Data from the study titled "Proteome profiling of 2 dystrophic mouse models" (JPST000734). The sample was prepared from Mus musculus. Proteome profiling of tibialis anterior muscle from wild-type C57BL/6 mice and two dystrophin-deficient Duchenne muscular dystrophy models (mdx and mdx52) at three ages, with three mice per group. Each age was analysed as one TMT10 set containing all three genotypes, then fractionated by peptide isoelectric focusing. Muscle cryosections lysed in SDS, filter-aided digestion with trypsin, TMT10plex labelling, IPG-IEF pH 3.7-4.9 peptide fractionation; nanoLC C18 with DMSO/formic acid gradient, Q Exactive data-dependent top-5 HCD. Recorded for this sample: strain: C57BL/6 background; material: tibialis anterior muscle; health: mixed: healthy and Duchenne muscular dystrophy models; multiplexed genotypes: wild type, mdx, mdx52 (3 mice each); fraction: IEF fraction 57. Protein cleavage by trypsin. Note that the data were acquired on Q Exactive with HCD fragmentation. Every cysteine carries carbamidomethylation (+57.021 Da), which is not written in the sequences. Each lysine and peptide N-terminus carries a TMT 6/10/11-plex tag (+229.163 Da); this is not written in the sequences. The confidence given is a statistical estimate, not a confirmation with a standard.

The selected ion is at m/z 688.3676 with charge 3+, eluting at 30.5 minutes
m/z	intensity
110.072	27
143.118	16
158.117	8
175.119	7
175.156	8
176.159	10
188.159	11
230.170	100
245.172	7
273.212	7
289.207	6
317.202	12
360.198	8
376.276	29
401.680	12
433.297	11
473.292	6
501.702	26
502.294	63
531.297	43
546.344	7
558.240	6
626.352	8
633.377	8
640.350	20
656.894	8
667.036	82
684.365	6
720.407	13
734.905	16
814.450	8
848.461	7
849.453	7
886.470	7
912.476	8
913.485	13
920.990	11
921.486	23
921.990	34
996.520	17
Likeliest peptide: SVDKDFESSSM[Oxidation]K
Confidence: fairly high, 90%
Modified residues: oxidation on M11
Formula: C80[13C]12H150N17[15N]3O30S
Precursor error: -2.5 ppm
Intensity explained: 56%
Species: Mus musculus
Observed mass: 2062.081 Da
Residues whose order the peaks leave open: V2-D3, K4-D5, F6-E7, S8-M11
Identified fragments: 230.17: whole tag | 667.04: precursor-CH4SO^3 | 502.29: b(5)^2 | 531.30: b(3) | 376.28: y(1) | 640.35: b(7)^2 | 996.52: y(7)-CH4SO | 720.41: y(5)-CH4SO | 317.20: b(1) | 633.38: y(4)-CH4SO | 849.45: y(6)-CH4SO | 546.34: y(3)-CH4SO | 289.21: a(1)